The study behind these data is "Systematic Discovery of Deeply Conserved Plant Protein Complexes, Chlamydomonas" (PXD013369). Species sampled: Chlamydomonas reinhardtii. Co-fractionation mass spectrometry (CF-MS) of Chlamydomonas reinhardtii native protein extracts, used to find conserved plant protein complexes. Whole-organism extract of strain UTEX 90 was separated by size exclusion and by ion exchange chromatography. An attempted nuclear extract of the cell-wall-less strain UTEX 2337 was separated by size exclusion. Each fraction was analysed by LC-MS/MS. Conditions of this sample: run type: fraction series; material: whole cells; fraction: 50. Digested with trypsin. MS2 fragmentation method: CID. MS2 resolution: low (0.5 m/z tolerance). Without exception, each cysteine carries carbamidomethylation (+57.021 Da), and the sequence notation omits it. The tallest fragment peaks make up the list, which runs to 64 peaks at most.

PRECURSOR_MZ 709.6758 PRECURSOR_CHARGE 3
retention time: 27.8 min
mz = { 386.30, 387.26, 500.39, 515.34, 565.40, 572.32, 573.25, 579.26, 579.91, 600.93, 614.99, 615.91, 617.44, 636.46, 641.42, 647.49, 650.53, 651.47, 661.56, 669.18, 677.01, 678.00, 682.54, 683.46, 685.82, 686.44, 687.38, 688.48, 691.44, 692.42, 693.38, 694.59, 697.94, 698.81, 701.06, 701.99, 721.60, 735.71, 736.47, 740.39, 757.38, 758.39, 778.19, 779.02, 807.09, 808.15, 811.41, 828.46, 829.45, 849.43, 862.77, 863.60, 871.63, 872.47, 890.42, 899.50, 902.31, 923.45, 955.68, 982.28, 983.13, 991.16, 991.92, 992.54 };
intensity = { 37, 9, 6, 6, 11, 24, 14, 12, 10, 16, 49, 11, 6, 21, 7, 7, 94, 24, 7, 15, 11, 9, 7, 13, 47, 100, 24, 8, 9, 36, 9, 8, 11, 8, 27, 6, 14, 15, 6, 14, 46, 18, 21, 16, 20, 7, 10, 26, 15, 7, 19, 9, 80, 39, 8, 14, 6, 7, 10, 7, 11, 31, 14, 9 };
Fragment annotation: 386.30 y4 | 387.26 y4 isotope | 515.34 y5 | 572.32 y6 | 579.26 b12 2+ or y13 2+ | 614.99 b13 2+ | 641.42 b14-H2O 2+ | 650.53 b14 2+ | 677.01 b15-H2O 2+ | 685.82 b15 2+ | 686.44 y7 | 687.38 y7 isotope | 721.60 b16 2+ | 740.39 y8-NH3 | 757.38 y8 | 758.39 y8 isotope | 807.09 b18 2+ | 811.41 y9-NH3 | 828.46 y9 | 829.45 y9 isotope | 871.63 b19 2+ | 899.50 y10 | 955.68 b21 2+ | 991.16 b22 2+
Leading candidate: AVAGVHDSAYDAAAAANGEPAAK
Confidence in the match: confident
Molecular formula: C90H139N27O33
Theoretical neutral mass: 2126.0029 Da
Precursor mass error: +1.3 ppm
Matched intensity: 59%
From protein: Asparagine synthetase [glutamine-hydrolyzing] (CHLRE_01g004300v5, A8JG07)
Residues: 552-574
Protein's organism: Chlamydomonas reinhardtii
Measured neutral mass: 2126.006 Da
Residues whose order the peaks leave open: A1-A13, P20-A21